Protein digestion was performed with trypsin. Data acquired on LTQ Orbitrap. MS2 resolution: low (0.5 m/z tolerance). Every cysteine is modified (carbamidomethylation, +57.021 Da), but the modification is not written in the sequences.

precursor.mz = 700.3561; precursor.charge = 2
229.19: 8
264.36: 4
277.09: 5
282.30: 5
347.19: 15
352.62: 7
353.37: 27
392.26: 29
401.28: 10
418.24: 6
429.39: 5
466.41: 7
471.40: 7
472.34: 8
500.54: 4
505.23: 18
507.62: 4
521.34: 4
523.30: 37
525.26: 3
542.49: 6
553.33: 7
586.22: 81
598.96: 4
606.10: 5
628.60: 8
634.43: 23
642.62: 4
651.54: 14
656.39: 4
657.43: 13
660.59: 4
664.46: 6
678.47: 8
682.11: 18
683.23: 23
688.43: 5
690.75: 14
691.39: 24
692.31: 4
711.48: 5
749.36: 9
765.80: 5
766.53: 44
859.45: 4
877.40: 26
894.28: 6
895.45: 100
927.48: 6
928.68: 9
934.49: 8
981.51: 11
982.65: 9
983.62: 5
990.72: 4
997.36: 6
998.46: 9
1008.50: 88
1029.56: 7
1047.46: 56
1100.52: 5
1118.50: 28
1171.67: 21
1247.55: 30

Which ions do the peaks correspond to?
229.19 -> b2+; 282.30 -> y2+; 353.37 -> y3+; 392.26 -> b3+; 466.41 -> y4+; 505.23 -> b4+; 523.30 -> y5+; 586.22 -> y10++; 634.43 -> b5+ or y6-NH3+; 651.54 -> y6+; 691.39 -> precursor-H2O++; 749.36 -> b6+; 766.53 -> y7+; 859.45 -> b7-H2O+; 877.40 -> b7+; 895.45 -> y8+; 934.49 -> b8+; 1008.50 -> y9+; 1029.56 -> b9-H2O+; 1047.46 -> b9+; 1100.52 -> b10-H2O+; 1118.50 -> b10+; 1171.67 -> y10+; 1247.55 -> b11+

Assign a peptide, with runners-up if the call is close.
DLYLEDQGLAEK[Label:13C(6)]
Probability: 0.99
Alternatives: n/a